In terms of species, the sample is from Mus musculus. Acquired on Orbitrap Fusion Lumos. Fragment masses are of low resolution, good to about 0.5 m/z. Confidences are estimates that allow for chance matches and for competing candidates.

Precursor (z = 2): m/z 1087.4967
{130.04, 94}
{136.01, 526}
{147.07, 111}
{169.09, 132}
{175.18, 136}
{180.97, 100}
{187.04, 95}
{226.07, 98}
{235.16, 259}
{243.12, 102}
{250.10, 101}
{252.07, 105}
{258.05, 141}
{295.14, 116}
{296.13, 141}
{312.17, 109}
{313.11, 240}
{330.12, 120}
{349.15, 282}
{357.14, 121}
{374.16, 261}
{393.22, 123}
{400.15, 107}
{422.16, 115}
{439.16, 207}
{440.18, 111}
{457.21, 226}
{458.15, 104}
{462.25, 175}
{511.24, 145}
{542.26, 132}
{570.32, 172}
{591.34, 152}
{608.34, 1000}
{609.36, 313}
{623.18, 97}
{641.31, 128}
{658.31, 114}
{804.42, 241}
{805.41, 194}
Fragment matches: [(147.07, "y1"), (374.16, "y3"), (511.24, "y4"), (608.34, "y5"), (804.42, "y7"), (296.13, "b2"), (130.04, "y1-NH3"), (243.12, "y2-NH3"), (357.14, "y3-NH3"), (313.11, "b3-H3PO4"), (400.15, "b4-H3PO4"), (457.21, "b5-H3PO4"), (641.31, "b7-H3PO4"), (609.36, "y5 M+1")]
Possible peptides: {"S[Phospho]QDSGIAEMEELPVPHNIK": "90%", "SQDS[Phospho]GIAEMEELPVPHNIK": "10%"}
The peaks do not settle the modification site.
PTMs: phosphorylation on S1; Formula: C89H145N24O35PS; Calculated monoisotopic mass: 2172.9763 Da; Intensity explained: 45%; Cleavages seen: 6 of 18; Protein's organism: Mus musculus; Measured neutral mass: 2172.979 Da